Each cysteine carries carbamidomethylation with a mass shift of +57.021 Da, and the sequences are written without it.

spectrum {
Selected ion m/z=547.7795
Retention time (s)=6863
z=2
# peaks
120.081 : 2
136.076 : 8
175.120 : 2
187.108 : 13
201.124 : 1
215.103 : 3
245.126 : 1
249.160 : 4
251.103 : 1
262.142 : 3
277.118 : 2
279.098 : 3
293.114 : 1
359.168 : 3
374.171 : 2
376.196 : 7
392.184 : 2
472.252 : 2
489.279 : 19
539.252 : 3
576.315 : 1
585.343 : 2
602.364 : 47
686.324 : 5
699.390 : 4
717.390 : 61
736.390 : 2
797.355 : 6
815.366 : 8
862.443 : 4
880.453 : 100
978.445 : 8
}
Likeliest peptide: DVYDLLNSR
How sure: near certain
Competing matches: n/a
Formula: C47H75N13O17 | Theoretical neutral mass: 1093.5404 Da | Share of listed intensity explained: 83% | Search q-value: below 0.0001 | Observed mass: 1093.544 Da | Order not shown by the fragments: D1-V2, N7-S8
Fragment annotation:
136.076 → imm(Y)
175.120 → y1
187.108 → a2
215.103 → b2
245.126 → y2-NH3
251.103 → int(YD-CO)
279.098 → int(YD)
359.168 → y3-NH3
376.196 → y3
392.184 → int(YDL)
472.252 → y4-NH3
489.279 → y4
602.364 → y5
717.390 → y6
862.443 → y7-H2O
880.453 → y7

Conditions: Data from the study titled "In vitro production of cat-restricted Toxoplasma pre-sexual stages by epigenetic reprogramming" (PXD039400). The study's record names Homo sapiens and Toxoplasma gondii RH. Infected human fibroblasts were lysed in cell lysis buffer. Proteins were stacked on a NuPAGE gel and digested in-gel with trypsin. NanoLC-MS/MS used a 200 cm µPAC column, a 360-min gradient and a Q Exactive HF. Experimental condition: strain: RH AP2XII-1 mAID / AP2XI-2 mAID; material: infected human foreskin fibroblast cells; genotype: AP2XII-1 and AP2XI-2 conditional double knockdown (auxin-inducible degron); treatment: indole-3-acetic acid (AP2 depletion); time: 48 h; medium: DMEM with 10% fetal bovine serum. enzyme=trypsin. Instrument used: Q Exactive HF.